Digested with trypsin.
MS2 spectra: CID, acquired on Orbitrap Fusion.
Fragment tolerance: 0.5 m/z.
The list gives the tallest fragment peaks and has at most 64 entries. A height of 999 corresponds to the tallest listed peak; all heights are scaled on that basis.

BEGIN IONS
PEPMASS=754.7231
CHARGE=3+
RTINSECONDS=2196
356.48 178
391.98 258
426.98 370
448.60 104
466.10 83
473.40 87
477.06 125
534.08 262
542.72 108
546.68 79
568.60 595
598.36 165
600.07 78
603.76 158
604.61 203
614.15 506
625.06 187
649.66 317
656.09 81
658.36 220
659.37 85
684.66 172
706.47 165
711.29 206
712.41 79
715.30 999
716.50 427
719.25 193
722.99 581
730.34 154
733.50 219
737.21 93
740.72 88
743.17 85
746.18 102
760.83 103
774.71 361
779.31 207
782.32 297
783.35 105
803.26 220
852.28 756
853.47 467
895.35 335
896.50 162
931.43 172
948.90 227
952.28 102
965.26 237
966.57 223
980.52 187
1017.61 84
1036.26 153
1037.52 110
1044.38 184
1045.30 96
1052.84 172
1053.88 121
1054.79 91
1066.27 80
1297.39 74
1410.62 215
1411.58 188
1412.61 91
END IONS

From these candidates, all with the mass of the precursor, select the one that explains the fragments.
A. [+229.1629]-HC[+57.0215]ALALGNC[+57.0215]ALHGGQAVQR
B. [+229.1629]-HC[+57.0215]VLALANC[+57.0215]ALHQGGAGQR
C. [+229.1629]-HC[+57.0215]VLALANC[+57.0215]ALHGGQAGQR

The peptide is [+229.1629]-HC[+57.0215]ALALGNC[+57.0215]ALHGGQAVQR (A). How many b and y ions match? 31 for A, 4 for B and 5 for C.

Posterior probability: 0.99
Peak identities: 426.98 (y8^2), 614.15 (b9^2), 649.66 (b10^2), 658.36 (y6), 659.37 (y6 M+1), 711.29 (b4), 712.41 (b4 M+1), 715.30 (y7), 716.50 (y7 M+1), 740.72 (y14^2), 774.71 (b12^2), 782.32 (b5), 783.35 (b5 M+1), 852.28 (y8), 853.47 (y8 M+1), 895.35 (b15^2 or b6), 931.43 (b16^2), 948.90 (y18^2), 980.52 (b17^2), 1044.38 (b18^2), 1297.39 (b10), 1410.62 (b11), 1411.58 (b11 M+1)